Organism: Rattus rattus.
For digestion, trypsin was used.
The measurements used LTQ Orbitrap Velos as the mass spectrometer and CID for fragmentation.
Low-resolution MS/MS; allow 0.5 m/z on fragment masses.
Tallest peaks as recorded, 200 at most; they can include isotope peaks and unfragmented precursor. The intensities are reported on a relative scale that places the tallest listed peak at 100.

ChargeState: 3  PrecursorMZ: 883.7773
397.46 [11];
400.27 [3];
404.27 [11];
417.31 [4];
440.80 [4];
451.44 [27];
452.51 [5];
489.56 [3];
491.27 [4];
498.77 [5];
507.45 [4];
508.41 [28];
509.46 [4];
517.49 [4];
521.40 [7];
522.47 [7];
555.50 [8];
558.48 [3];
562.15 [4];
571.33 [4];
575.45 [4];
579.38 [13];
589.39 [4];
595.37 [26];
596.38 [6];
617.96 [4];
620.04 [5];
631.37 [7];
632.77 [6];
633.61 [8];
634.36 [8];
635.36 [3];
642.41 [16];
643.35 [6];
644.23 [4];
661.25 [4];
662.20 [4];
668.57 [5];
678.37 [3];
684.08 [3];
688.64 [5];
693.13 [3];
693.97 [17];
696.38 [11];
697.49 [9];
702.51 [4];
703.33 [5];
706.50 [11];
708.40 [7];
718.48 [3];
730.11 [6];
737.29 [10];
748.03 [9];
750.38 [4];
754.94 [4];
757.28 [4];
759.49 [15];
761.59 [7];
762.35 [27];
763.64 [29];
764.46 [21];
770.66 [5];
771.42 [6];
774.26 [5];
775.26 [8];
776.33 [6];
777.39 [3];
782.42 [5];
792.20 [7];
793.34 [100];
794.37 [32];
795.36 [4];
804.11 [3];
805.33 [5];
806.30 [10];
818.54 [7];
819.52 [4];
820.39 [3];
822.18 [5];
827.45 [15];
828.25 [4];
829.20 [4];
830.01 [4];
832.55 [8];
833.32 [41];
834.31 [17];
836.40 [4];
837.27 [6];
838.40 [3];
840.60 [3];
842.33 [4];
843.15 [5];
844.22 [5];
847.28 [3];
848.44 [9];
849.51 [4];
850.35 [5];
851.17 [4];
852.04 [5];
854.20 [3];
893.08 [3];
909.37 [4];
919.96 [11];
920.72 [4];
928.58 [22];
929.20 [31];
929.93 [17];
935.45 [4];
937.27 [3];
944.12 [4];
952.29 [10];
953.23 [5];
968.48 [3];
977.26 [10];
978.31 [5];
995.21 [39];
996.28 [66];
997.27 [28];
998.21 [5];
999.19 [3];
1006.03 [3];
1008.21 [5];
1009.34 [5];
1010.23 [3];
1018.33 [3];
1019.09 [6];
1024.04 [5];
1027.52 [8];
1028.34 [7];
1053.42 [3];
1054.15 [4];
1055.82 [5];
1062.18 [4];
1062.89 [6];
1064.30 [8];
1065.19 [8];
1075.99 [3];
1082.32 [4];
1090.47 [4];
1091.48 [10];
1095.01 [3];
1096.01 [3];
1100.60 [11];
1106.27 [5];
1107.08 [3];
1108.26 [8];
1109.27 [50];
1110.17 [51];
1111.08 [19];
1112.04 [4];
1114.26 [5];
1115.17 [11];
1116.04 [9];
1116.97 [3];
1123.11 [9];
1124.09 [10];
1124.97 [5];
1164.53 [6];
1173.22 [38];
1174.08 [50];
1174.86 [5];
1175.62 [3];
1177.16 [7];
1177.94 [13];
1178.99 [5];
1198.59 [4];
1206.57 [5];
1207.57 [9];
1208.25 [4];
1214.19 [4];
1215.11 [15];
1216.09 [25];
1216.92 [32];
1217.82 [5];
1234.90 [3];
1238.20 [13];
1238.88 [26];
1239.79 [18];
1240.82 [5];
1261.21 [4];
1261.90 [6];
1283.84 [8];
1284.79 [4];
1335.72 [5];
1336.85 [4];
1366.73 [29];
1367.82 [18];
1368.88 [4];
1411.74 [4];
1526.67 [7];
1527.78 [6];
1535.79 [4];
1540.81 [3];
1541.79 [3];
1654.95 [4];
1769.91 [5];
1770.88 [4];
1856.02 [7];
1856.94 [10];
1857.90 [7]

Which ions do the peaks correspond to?
451.44 y1+, 508.41 y2+, 595.37 y3+, 696.38 y4+, 793.34 y5+, 397.46 y5++, 995.21 y7+, 642.41 y9++, 1411.74 y10+, 706.50 y10++, 827.45 y12++, 634.36 b3+, 762.35 b4+, 833.32 b5+, 996.28 b6+, 1109.27 b7+, 1366.73 b9+, 1526.67 b10+, 763.64 b10++, 1856.94 b13+, 929.20 b13++, 919.96 b13-H2O++, 977.26 b14++ or y7-H2O+, 452.51 y1+ isotope, 509.46 y2+ isotope, 596.38 y3+ isotope, 635.36 b3+ isotope, 794.37 y5+ isotope, 834.31 b5+ isotope, 997.27 b6+ isotope, 1367.82 b9+ isotope, 1527.78 b10+ isotope, 1857.90 b13+ isotope

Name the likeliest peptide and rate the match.
(+304.21)-SELQAYIEQC(+57.02)QDSPTSGK(+304.21), secure, 99%